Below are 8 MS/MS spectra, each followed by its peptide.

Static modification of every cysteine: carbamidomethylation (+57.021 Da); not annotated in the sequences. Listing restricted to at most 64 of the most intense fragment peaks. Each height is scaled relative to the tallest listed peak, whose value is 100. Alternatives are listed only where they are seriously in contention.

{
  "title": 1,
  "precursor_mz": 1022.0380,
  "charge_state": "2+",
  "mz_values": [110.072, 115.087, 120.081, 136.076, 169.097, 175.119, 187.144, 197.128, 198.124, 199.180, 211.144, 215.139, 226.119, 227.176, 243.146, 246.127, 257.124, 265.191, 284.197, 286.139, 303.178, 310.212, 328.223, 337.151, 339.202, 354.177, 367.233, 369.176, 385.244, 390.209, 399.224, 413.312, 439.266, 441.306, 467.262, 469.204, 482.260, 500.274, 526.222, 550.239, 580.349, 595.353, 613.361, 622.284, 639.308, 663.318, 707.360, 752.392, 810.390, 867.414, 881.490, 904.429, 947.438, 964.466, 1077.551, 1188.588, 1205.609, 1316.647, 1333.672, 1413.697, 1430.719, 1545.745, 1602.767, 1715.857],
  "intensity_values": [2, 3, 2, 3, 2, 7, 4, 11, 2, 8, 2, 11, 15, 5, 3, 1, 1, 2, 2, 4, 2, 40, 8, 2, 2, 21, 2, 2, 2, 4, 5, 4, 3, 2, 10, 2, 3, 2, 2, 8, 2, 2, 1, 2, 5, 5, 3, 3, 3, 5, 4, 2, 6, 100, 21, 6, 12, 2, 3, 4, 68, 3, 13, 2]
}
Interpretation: LTLIGDPQQLPGFICSQR (confidence 99%)
Chemical formula: C90H147N25O27S; Precursor error: -0.2 ppm
Fragment assignments: immonium F = 120.081 | y1 = 175.119 | a2 = 187.144 | b2-H2O = 197.128 | int PQ-CO = 198.124 | int LI-CO = 199.180 | int LP = 211.144 | b2 = 215.139 | int PQ = 226.119 | int LI = 227.176 | int QQ = 257.124 | int LIG = 284.197 | int IGD = 286.139 | y2 = 303.178 | b3-H2O = 310.212 | b3 = 328.223 | int QLP = 339.202 | int PQQ = 354.177 | int TLIG = 385.244 | y3 = 390.209 | int LIGD = 399.224 | a4 = 413.312 | b4 = 441.306 | int PQQL = 467.262 | int DPQQ = 469.204 | y4 = 550.239 | b6 = 613.361 | y5 = 663.318 | y6 = 810.390 | y7 = 867.414 | y8-NH3 = 947.438 | y8 = 964.466 | y9 = 1077.551 | y10-NH3 = 1188.588 | y10 = 1205.609 | y11-NH3 = 1316.647 | y11 = 1333.672 | y12-NH3 = 1413.697 | y12 = 1430.719 | y13 = 1545.745 | y14 = 1602.767 | y15 = 1715.857

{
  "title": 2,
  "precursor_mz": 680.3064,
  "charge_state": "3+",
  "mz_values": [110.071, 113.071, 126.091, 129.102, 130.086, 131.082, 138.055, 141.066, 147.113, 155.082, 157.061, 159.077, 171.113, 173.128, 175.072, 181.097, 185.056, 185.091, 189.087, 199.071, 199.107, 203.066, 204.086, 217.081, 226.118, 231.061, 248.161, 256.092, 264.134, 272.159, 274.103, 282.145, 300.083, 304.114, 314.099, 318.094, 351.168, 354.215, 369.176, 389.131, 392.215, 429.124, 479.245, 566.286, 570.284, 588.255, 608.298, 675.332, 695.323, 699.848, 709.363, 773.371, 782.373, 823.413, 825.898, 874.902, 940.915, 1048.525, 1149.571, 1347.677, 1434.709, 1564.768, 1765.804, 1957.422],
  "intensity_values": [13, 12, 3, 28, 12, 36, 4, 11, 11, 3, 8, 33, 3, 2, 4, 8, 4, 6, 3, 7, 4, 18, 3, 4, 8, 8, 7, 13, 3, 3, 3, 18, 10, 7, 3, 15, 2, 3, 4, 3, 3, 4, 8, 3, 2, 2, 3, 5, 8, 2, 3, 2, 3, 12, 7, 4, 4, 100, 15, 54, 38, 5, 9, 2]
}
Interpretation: ASDDSESPTTPQKSESGSTK (confidence 99%)
Chemical formula: C80H131N23O39; Precursor error: -0.0 ppm; From protein: Eukaryotic peptide chain release factor GTP-binding subunit ERF3A isoform X1 (LOC118264000, A0A2H1VE87); Organism: Spodoptera frugiperda
Fragment assignments: y1-H2O = 129.102 | y1-NH3 = 130.086 | a2 = 131.082 | b2-H2O = 141.066 | y1 = 147.113 | b2 = 159.077 | int PT-CO = 171.113 | int SD-CO = 175.072 | int PT-H2O = 181.097 | int SD-H2O = 185.056 | int SP = 185.091 | int ST = 189.087 | int SE-H2O = 199.071 | int PT = 199.107 | int SD = 203.066 | int SE = 217.081 | int PQ = 226.118 | int DD = 231.061 | y2 = 248.161 | b3-H2O = 256.092 | b3 = 274.103 | int SDD-H2O = 300.083 | int SES = 304.114 | int SDD = 318.094 | int PQK = 354.215 | b4 = 389.131 | y4 = 392.215 | y5 = 479.245 | y11-H2O^2 = 566.286 | y6 = 608.298 | y7 = 695.323 | y15-H2O^2 = 773.371 | y15^2 = 782.373 | y8 = 823.413 | y16^2 = 825.898 | y17-NH3^2 = 874.902 | y18^2 = 940.915 | y10 = 1048.525 | y11 = 1149.571 | y13 = 1347.677 | y14 = 1434.709 | y17 = 1765.804

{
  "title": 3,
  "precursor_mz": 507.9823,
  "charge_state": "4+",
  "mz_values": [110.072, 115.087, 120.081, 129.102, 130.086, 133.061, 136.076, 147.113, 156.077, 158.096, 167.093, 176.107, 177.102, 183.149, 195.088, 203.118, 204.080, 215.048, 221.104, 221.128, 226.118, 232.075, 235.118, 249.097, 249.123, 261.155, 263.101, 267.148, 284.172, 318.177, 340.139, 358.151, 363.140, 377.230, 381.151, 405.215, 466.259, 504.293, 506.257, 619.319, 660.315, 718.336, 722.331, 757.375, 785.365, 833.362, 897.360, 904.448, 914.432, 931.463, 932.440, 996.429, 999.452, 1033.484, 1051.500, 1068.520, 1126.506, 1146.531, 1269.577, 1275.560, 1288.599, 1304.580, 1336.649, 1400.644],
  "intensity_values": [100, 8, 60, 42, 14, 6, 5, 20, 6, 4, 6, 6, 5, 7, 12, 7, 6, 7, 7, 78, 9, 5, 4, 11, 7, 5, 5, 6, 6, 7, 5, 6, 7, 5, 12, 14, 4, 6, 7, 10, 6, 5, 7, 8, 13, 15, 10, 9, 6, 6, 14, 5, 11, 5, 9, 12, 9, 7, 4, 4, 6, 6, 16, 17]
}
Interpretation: TFDQHPLGHVDEM(ox)TSGNK (confidence 99%)
Chemical formula: C85H129N25O31S; Precursor error: -0.3 ppm
Fragment assignments: immonium H = 110.072 | immonium F = 120.081 | y1-H2O = 129.102 | y1-NH3 = 130.086 | y1 = 147.113 | int GH-CO = 167.093 | int GH = 195.088 | a2 = 221.128 | int HP = 235.118 | b2 = 249.123 | y2 = 261.155 | int FD = 263.101 | y3 = 318.177 | int DQH = 381.151 | int PLGHV = 504.293 | y5 = 506.257 | int PLGHVD = 619.319 | y7-CH4SO = 718.336 | y8-CH4SO = 833.362 | y8 = 897.360 | y9 = 996.429 | b9 = 1033.484 | y11-CH4SO = 1126.506 | y13-CH4SO = 1336.649 | y13 = 1400.644

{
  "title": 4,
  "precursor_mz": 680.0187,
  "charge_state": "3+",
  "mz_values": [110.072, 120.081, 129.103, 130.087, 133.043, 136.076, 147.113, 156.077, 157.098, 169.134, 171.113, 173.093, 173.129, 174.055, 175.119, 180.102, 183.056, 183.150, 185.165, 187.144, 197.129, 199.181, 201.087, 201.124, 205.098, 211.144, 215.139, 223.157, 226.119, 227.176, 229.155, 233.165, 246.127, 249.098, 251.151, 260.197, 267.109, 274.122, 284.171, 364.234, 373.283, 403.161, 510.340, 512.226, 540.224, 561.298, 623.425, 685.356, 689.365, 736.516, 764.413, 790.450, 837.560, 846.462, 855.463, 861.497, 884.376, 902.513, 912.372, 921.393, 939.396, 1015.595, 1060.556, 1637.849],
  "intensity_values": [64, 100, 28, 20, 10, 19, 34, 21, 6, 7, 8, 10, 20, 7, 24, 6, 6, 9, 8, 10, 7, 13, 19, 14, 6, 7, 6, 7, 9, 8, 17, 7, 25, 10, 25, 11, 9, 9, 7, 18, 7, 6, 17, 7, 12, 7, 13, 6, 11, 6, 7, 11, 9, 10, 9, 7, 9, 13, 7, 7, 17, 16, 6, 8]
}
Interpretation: CLEHPTSNFDTLIHLLK (confidence 99%)
Chemical formula: C91H144N24O27S; Precursor error: -0.5 ppm
Fragment assignments: immonium H = 110.072 | immonium F = 120.081 | y1-H2O = 129.103 | y1-NH3 = 130.087 | a1 = 133.043 | y1 = 147.113 | y3^2 = 187.144 | int TL-H2O = 197.129 | int LI-CO = 199.181 | int TL = 215.139 | int IH-CO = 223.157 | int LI = 227.176 | a2 = 246.127 | int EH-H2O = 249.098 | int IH = 251.151 | y2 = 260.197 | int EH = 267.109 | b2 = 274.122 | int LIH = 364.234 | y3 = 373.283 | b3 = 403.161 | y4 = 510.340 | a4 = 512.226 | b4 = 540.224 | y5 = 623.425 | y6 = 736.516 | y7 = 837.560 | b8-H2O = 921.393 | b8 = 939.396

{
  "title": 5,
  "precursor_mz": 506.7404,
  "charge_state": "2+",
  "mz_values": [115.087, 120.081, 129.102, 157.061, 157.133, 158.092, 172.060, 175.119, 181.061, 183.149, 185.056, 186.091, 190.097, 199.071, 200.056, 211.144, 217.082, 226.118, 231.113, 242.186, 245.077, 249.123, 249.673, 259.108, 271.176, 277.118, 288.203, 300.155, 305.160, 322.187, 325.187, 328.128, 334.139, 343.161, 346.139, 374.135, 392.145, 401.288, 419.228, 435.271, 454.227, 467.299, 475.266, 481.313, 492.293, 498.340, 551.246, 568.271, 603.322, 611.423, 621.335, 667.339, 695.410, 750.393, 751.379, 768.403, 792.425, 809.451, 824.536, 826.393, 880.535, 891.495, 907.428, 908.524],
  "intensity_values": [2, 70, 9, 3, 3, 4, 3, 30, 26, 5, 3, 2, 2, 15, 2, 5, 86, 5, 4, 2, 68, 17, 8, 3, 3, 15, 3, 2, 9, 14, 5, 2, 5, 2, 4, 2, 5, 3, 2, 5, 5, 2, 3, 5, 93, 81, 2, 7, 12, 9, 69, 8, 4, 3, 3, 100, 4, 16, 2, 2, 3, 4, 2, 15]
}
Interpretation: DEFEGLFR (confidence 99%)
Chemical formula: C46H65N11O15; Precursor error: +0.1 ppm
Fragment assignments: immonium F = 120.081 | y1-NH3 = 158.092 | y1 = 175.119 | a2 = 217.082 | b2 = 245.077 | int EF-CO = 249.123 | int EF-H2O = 259.108 | int EF = 277.118 | int EGL = 300.155 | y2-NH3 = 305.160 | y2 = 322.187 | int FEG = 334.139 | b3-H2O = 374.135 | b3 = 392.145 | y3 = 435.271 | y4-NH3 = 475.266 | y4 = 492.293 | y5-H2O = 603.322 | y5 = 621.335 | y6-H2O = 750.393 | y6-NH3 = 751.379 | y6 = 768.403

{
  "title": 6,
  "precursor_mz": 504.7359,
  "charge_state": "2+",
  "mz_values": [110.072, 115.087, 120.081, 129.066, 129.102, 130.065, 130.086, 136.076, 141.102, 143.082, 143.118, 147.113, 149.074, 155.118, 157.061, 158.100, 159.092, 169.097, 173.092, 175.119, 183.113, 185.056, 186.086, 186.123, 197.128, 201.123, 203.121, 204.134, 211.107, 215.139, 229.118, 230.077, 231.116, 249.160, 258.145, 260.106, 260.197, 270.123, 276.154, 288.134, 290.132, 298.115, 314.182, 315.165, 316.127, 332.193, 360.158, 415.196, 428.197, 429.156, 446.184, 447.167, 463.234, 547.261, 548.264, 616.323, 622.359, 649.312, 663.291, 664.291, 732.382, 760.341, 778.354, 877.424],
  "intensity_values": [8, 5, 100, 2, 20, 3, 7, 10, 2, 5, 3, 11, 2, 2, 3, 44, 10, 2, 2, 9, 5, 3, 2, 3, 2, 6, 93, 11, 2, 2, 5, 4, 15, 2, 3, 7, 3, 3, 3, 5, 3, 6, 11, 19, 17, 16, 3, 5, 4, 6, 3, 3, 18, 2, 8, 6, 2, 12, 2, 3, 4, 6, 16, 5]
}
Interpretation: MVEWMQGK (confidence 99%)
Chemical formula: C44H69N11O12S2; Precursor error: +0.4 ppm; From protein: Cytosolic non-specific dipeptidase (LOC118262426, A0A9R0CUJ2); Organism: Spodoptera frugiperda
Fragment assignments: y1-H2O = 129.102 | y1-NH3 = 130.086 | y1 = 147.113 | immonium W = 159.092 | int QG = 186.086 | y2-H2O = 186.123 | int VE-CO = 201.123 | a2 = 203.121 | y2 = 204.134 | int VE-H2O = 211.107 | int VE = 229.118 | b2 = 231.116 | int MQ = 260.106 | int EW-CO = 288.134 | y3-H2O = 314.182 | y3-NH3 = 315.165 | int EW = 316.127 | y3 = 332.193 | b3 = 360.158 | int VEW = 415.196 | int EWM-H2O = 429.156 | int WMQ = 446.184 | int EWM = 447.167 | y4 = 463.234 | y5 = 649.312 | y6-H2O = 760.341 | y6 = 778.354 | y7 = 877.424

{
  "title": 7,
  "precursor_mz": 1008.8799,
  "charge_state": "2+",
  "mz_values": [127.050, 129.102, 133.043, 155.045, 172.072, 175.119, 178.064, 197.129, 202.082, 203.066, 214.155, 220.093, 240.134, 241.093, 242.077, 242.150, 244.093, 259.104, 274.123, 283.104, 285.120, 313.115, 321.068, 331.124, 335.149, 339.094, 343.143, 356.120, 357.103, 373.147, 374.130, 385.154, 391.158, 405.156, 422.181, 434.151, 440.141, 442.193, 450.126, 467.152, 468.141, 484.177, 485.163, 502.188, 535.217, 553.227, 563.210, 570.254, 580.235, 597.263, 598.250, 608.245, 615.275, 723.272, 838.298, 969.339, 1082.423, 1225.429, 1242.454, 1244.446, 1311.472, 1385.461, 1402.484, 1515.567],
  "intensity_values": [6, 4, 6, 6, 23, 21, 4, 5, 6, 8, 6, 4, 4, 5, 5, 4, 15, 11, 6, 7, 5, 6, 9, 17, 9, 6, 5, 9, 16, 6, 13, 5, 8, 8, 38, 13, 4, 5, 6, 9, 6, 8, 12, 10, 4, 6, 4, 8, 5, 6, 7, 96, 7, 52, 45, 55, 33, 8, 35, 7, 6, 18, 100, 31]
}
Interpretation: GNSDQICCLMDDGESCR (confidence 99%)
Chemical formula: C74H121N25O33S4; Precursor error: +0.5 ppm
Fragment assignments: immonium C(cam) = 133.043 | b2-NH3 = 155.045 | b2 = 172.072 | y1 = 175.119 | int NS = 202.082 | int SD = 203.066 | int QI-CO = 214.155 | b3-H2O = 241.093 | b3-NH3 = 242.077 | int QI = 242.150 | int DQ = 244.093 | b3 = 259.104 | int IC = 274.123 | int SDQ-H2O = 313.115 | int CC = 321.068 | int SDQ = 331.124 | y2 = 335.149 | b4-H2O = 356.120 | b4-NH3 = 357.103 | b4 = 374.130 | y3-NH3 = 405.156 | y3 = 422.181 | int ICC = 434.151 | b5-H2O = 484.177 | b5-NH3 = 485.163 | b5 = 502.188 | b6-H2O = 597.263 | b6-NH3 = 598.250 | y5 = 608.245 | b6 = 615.275 | y6 = 723.272 | y7 = 838.298 | y8 = 969.339 | y9 = 1082.423 | y10-NH3 = 1225.429 | y10 = 1242.454 | y11-NH3 = 1385.461 | y11 = 1402.484 | y12 = 1515.567

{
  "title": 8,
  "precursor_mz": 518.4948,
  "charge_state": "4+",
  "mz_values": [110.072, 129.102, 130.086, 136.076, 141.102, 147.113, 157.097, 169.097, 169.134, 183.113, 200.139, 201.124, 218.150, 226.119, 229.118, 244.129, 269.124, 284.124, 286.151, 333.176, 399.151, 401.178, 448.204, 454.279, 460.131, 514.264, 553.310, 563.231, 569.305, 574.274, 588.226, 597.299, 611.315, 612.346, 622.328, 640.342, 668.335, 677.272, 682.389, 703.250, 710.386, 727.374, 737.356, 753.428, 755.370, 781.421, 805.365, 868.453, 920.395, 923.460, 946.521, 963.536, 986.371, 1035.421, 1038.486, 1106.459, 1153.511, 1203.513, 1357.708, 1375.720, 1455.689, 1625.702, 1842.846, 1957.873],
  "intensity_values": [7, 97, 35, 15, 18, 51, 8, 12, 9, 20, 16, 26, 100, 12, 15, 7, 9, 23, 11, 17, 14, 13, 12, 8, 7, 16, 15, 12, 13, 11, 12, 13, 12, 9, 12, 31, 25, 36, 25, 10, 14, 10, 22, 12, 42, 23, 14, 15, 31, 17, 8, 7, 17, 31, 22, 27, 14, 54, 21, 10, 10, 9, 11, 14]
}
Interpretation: LDERPVASPADDKNDDDAK (confidence 99%)
Chemical formula: C84H135N25O36; Precursor error: -0.0 ppm
Fragment assignments: y1-H2O = 129.102 | y1-NH3 = 130.086 | int PA-CO = 141.102 | y1 = 147.113 | int PA = 169.097 | y2-H2O = 200.139 | a2 = 201.124 | y2 = 218.150 | b2 = 229.118 | int DK = 244.129 | y7^3 = 269.124 | int PAD = 284.124 | int ER = 286.151 | y3 = 333.176 | int PADD = 399.151 | int DER = 401.178 | y4 = 448.204 | int NDDD = 460.131 | b4 = 514.264 | y5 = 563.231 | b5 = 611.315 | y6 = 677.272 | a6 = 682.389 | b6 = 710.386 | a7 = 753.428 | b7 = 781.421 | y7 = 805.365 | b8 = 868.453 | y8 = 920.395 | y9 = 1035.421 | y10 = 1106.459 | y11 = 1203.513 | y17 = 1842.846 | y18 = 1957.873

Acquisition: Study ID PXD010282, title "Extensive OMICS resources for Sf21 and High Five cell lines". The study covers Spodoptera frugiperda and Trichoplusia ni. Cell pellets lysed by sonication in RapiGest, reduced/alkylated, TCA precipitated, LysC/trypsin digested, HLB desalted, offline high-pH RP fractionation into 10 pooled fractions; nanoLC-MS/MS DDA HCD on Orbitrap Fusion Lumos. The proteins had been digested by trypsin. These are deconvoluted peaks, so an ion of higher charge, the precursor included, can appear at its 1+ m/z.